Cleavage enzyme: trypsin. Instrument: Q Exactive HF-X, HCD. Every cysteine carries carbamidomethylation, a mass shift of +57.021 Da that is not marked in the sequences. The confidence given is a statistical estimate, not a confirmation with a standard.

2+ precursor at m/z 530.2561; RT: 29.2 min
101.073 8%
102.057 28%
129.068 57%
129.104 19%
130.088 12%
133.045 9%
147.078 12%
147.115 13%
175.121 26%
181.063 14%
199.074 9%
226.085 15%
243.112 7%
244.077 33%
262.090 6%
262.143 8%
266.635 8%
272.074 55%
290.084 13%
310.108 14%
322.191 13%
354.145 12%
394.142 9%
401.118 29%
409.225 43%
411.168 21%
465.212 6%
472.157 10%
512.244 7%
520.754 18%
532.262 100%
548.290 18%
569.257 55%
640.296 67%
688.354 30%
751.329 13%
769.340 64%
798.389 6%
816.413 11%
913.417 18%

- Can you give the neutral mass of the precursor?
  By the relation M = (m/z − 1.00728) × 2, M is 1058.498 Da.

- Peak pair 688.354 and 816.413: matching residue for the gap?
  A gap of 128.059 fits glutamine (Q), residue mass 128.059.

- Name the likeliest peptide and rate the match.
  ENQGVPMER
Reliability: 99%

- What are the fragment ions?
  y1 175.12, y4 532.26, y4^2+ 266.64, y6 688.35, y7 816.41, b2-H2O 226.09, b3-H2O 354.15, b4-H2O 411.17, a1 102.06, imm. Q 101.07
Another precursor seems to contribute: ECEACSFR (2+, m/z 529.71): b2 290.08, y2 322.19, y3 409.23, y4 569.26, y5 640.30, y6 769.34